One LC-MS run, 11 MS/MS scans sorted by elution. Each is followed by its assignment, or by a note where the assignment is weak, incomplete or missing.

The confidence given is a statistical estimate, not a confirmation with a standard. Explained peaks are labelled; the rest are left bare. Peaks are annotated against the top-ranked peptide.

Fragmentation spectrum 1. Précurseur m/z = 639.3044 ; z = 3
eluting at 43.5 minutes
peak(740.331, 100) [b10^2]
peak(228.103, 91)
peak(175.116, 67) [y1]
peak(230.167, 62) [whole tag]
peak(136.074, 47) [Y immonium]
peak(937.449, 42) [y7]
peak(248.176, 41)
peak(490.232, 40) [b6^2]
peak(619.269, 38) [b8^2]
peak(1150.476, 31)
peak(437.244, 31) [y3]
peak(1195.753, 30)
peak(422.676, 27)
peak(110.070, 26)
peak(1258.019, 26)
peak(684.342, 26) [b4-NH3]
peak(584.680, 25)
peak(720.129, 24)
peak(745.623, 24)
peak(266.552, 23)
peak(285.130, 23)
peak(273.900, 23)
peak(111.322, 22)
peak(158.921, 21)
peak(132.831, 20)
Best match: [+229.1629]-EEGRYDEEIEVYR (0.90)
Monoisotopic mass: 1914.9162 Da | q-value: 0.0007 | Protein's organism: Mus musculus

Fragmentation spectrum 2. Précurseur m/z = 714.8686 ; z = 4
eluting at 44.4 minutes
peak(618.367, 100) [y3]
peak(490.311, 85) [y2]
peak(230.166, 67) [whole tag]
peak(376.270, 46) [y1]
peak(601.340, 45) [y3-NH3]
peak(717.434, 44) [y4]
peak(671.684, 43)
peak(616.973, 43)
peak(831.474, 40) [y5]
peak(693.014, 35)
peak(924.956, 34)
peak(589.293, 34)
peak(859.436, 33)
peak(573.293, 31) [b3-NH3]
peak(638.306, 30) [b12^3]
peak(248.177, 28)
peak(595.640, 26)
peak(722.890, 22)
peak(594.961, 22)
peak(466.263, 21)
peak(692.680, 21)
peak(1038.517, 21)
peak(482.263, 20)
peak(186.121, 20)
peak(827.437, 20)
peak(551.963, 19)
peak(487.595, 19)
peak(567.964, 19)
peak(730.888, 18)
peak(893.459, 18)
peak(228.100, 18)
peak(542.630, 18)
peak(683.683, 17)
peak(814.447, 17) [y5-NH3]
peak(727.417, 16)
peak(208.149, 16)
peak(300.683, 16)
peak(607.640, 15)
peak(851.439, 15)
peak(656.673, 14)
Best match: [+229.1629]-GRM[+15.9949]SM[+15.9949]K[+229.1629]EVDEQMLNVQNK[+229.1629] (0.50) / [+229.1629]-GRM[+15.9949]SMK[+229.1629]EVDEQM[+15.9949]LNVQNK[+229.1629] (0.25) / [+229.1629]-GRMSM[+15.9949]K[+229.1629]EVDEQM[+15.9949]LNVQNK[+229.1629] (0.15)

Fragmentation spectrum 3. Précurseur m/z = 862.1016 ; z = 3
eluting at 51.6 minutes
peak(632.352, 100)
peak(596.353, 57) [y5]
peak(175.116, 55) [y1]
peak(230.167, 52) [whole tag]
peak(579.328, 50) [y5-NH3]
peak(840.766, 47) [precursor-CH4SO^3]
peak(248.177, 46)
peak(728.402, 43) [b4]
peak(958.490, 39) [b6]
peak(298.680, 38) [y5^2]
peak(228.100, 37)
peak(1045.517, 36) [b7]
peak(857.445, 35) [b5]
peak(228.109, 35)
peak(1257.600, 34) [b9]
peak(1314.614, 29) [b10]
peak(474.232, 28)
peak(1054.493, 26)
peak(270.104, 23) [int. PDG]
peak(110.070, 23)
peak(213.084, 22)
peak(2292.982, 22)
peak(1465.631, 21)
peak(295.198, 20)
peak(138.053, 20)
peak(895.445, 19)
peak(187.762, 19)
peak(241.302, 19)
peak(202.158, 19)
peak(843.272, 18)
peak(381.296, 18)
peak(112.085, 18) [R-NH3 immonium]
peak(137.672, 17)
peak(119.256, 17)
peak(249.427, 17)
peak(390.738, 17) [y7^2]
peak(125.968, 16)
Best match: [+229.1629]-QLQEETSPDGIM[+15.9949]TEALPPARR (0.90)
Monoisotopic mass: 2583.3166 Da | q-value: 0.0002 | Protein's organism: Mus musculus

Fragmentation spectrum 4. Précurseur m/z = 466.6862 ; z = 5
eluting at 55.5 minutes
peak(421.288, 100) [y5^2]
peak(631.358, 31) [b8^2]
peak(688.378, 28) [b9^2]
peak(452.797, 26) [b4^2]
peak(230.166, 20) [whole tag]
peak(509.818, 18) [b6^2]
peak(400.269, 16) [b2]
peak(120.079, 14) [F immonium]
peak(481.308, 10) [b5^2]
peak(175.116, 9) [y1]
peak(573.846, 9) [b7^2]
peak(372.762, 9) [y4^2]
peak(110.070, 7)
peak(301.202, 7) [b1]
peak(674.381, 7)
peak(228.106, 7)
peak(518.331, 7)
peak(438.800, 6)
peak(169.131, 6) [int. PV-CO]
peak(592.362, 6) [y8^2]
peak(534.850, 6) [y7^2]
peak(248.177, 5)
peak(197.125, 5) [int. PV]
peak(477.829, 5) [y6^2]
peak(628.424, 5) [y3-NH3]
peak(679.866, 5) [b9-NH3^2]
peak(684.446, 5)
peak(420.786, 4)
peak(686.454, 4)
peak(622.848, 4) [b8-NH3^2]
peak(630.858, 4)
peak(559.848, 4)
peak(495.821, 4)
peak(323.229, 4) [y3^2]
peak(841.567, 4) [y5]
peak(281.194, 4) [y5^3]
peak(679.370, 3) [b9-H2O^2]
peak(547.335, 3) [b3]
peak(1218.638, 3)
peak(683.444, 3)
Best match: [+229.1629]-AVFK[+229.1629]GGQDNIPVLK[+229.1629]R (0.99)
Monoisotopic mass: 2328.4250 Da | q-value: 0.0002 | Protein's organism: Mus musculus

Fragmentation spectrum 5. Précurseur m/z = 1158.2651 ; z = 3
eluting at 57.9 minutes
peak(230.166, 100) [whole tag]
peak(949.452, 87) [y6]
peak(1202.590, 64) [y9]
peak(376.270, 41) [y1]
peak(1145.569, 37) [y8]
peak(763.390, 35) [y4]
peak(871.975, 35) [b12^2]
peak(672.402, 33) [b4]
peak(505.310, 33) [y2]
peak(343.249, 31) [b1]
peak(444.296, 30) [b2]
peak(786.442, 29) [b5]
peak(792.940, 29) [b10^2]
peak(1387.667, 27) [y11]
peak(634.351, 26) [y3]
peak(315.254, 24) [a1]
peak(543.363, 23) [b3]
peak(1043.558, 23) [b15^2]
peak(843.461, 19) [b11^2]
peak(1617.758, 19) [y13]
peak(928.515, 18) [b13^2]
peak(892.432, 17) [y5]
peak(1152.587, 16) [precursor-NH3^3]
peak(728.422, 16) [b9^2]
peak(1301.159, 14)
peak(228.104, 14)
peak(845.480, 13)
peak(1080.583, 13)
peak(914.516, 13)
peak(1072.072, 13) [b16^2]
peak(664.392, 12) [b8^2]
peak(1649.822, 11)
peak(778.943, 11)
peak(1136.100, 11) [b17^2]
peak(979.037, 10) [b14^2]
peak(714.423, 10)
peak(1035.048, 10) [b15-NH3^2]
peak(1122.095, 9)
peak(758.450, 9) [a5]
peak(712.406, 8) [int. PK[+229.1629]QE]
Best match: [+229.1629]-LTVENSPK[+229.1629]QETGITEGQGPVGEEEEK[+229.1629] (0.99)
Monoisotopic mass: 3471.8189 Da | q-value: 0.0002 | Protein's organism: Mus musculus

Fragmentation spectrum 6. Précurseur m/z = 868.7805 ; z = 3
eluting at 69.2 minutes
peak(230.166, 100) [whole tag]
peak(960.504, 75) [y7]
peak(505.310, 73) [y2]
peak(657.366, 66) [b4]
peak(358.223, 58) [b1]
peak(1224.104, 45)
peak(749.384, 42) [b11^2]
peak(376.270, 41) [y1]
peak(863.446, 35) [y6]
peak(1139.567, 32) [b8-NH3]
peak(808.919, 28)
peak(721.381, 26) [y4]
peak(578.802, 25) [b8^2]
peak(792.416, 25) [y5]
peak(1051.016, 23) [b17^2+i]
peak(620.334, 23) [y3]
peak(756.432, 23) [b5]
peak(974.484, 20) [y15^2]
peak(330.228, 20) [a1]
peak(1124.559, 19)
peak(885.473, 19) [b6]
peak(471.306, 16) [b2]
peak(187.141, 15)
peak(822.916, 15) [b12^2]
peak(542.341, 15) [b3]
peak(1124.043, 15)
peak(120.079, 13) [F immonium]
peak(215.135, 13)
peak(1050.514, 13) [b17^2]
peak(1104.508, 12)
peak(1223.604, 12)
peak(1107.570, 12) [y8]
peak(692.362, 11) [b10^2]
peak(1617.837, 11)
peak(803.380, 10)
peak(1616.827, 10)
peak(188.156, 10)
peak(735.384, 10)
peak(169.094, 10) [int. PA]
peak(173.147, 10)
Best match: [+229.1629]-QIADVERDVQNFPAATDEK[+229.1629] (0.99)
Monoisotopic mass: 2603.3597 Da | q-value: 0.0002 | Protein's organism: Mus musculus

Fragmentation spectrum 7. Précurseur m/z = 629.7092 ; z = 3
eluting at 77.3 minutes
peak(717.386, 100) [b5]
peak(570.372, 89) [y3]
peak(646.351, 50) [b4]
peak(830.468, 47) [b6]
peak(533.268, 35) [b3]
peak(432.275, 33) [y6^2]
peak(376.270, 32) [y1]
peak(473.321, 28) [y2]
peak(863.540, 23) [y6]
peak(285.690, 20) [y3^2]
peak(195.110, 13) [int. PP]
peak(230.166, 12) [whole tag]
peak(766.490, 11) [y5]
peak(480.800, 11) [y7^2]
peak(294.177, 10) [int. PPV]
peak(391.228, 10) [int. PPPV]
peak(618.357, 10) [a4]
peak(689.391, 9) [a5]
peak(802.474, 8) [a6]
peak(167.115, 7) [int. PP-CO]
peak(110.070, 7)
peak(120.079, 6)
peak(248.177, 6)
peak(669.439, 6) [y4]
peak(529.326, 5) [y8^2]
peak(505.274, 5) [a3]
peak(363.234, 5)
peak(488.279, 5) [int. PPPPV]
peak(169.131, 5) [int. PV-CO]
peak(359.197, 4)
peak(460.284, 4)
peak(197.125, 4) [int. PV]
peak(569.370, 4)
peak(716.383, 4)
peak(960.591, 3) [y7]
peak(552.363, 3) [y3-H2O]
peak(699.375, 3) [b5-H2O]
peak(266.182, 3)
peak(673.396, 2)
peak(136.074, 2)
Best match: [+229.1629]-SSEIALPPPPVPPK[+229.1629] (0.99)
Monoisotopic mass: 1886.1283 Da | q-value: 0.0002 | Protein's organism: Mus musculus

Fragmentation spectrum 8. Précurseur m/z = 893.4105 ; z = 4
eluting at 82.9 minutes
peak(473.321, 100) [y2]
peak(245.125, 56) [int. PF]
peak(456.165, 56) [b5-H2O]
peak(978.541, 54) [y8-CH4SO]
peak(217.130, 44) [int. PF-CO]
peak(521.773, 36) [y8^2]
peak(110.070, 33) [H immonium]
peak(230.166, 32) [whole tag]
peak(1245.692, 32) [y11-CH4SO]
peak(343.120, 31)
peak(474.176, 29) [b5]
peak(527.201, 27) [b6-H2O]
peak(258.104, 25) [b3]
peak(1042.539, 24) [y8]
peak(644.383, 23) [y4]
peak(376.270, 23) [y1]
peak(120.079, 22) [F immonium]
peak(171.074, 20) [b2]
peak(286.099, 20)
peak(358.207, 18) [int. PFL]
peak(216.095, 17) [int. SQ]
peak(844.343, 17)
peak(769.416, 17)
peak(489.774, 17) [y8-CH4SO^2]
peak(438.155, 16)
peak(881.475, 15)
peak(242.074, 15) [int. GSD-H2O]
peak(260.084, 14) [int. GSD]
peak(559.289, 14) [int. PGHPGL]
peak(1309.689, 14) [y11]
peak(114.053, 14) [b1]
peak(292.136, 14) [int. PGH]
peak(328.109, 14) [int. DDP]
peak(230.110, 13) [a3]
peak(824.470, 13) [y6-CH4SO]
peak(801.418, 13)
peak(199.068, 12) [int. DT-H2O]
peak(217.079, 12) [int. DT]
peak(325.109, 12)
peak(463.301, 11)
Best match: [+42.0106]-AGSDTAPFLSQADDPDDGPAPGHPGLPGPM[+15.9949]GNPK[+229.1629] (0.90)
Monoisotopic mass: 3569.6572 Da | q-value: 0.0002 | Protein's organism: Mus musculus

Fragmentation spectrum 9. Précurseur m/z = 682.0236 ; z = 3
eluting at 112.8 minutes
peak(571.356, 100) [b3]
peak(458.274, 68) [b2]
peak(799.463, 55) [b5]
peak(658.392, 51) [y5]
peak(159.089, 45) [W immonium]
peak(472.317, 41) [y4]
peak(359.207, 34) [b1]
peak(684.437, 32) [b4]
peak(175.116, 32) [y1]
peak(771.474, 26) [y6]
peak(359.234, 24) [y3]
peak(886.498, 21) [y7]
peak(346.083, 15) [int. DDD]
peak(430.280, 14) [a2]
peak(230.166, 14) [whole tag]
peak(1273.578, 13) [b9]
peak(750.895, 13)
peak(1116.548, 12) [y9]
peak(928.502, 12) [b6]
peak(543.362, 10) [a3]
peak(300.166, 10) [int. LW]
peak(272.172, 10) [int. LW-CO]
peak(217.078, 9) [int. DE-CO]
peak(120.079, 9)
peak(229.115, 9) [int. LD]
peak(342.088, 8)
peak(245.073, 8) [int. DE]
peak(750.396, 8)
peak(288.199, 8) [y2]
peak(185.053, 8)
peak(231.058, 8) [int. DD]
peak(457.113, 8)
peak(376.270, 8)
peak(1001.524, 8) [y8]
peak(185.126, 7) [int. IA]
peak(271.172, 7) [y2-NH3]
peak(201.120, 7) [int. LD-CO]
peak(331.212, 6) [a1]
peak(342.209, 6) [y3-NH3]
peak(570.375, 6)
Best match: [+229.1629]-EVLLDEDDDLWIALR (0.99)
Monoisotopic mass: 2043.0727 Da | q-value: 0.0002 | Protein's organism: Mus musculus

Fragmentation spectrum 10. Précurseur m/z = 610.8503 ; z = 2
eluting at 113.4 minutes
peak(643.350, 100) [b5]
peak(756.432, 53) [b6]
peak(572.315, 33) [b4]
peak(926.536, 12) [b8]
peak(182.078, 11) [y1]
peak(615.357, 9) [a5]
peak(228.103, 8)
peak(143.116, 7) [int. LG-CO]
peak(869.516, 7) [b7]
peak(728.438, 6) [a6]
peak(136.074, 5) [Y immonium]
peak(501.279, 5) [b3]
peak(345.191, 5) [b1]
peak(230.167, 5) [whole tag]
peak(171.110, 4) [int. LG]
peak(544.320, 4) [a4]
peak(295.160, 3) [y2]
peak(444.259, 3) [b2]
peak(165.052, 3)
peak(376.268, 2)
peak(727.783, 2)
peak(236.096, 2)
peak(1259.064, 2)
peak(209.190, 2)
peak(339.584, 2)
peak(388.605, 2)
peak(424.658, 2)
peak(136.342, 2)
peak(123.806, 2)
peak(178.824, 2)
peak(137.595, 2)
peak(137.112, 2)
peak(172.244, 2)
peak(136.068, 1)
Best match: [+229.1629]-DVGAAILGLY (0.99)
Monoisotopic mass: 1219.7015 Da | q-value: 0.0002 | Protein's organism: Mus musculus

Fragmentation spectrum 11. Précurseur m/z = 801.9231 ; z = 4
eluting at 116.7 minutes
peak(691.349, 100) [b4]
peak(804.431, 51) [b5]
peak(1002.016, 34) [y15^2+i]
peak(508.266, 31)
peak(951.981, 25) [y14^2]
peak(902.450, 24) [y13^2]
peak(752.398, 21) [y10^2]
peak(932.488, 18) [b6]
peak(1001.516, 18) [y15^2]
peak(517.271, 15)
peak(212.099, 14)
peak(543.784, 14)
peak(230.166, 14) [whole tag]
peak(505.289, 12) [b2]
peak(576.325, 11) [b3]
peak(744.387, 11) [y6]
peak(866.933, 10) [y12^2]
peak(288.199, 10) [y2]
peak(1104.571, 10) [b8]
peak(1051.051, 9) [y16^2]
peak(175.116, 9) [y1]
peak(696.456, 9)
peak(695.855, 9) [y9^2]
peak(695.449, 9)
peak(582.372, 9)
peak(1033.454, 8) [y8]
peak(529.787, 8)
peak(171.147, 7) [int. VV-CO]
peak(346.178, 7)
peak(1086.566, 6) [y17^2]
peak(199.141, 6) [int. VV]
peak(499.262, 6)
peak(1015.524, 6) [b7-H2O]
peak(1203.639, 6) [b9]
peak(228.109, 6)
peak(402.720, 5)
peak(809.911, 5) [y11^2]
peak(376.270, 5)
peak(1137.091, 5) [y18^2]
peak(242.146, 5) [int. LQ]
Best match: [+229.1629]-FQADLQTAVVVANDIK[+229.1629]C[+57.0215]EAQQELR (0.99)
Monoisotopic mass: 3203.7014 Da | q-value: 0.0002 | Protein's organism: Mus musculus

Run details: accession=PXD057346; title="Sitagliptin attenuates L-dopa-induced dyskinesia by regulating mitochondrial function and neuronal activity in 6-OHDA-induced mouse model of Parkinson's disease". Sample origin: Mus musculus. Cleavage enzyme: trypsin. MS/MS on Orbitrap Exploris 240, fragmentation by HCD.